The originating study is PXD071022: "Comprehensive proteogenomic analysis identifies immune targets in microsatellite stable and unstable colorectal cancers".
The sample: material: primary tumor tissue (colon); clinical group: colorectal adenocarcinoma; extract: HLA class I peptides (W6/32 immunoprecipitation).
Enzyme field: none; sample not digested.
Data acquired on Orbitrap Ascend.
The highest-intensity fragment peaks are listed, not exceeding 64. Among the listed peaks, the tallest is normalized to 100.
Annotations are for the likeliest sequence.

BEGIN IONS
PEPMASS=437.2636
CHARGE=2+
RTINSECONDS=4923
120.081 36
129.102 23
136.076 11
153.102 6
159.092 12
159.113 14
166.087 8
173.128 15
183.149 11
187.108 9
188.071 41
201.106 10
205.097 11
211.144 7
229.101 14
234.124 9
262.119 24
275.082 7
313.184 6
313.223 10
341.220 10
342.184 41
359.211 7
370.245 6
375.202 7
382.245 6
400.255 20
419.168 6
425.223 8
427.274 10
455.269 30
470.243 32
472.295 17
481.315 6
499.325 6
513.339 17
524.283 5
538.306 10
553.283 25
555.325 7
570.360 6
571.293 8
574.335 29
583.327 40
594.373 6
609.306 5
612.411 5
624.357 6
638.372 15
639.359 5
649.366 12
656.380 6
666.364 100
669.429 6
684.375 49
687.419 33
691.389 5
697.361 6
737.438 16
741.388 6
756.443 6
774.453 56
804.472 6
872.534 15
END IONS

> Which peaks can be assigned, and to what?
y1	205.097
y2	262.119
y3	375.202
y5	574.335
y6	687.419
y7	774.453
b2	187.108
b5	499.325
b6	612.411
b7	669.429
y7-H2O	756.443
b5-H2O	481.315
a2	159.113
int(IKA)	313.223
int(KAIG)	370.245
int(SIKA)	400.255
immonium W	159.092

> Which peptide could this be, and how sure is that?
VSIKAIGW
Assignment confidence: 0.99
Alternative assignments: none

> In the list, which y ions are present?
y1, y2, y3, y5, y6 and y7.

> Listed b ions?
b2, b5, b6 and b7.

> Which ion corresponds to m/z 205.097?
The ion observed at m/z 205.097 is y1. It represents the last residue (W), charge 1+.